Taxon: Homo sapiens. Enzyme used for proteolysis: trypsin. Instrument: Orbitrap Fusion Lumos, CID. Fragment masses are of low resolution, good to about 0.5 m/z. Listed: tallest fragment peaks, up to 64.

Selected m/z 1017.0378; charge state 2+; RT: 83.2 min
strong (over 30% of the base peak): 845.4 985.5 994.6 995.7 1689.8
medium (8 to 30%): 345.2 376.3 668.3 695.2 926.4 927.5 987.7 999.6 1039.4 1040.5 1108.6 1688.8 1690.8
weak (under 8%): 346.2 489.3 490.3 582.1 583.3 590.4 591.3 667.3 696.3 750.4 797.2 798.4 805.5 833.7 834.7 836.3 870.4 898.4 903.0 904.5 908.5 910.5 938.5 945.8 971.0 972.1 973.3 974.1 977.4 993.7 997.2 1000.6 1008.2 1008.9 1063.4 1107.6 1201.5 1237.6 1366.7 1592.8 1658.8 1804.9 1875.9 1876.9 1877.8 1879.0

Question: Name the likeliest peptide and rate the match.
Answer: (+229.16)-DPPEEEIPFC(+57.02)TLK(+229.16)
Match probability: 99%

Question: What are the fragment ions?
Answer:
b1 345.2
y1 376.3
y2 489.3
y3 590.4
b4 668.3
y4 750.4
y12++ 845.4
a6 898.4
b6-H2O 908.5
b6 926.4
b6 13C 927.5
y6-NH3 977.4
y6 994.6
precursor-H2O++ 1008.2
b7 1039.4
y7 1107.6
a8 1108.6
y12 1688.8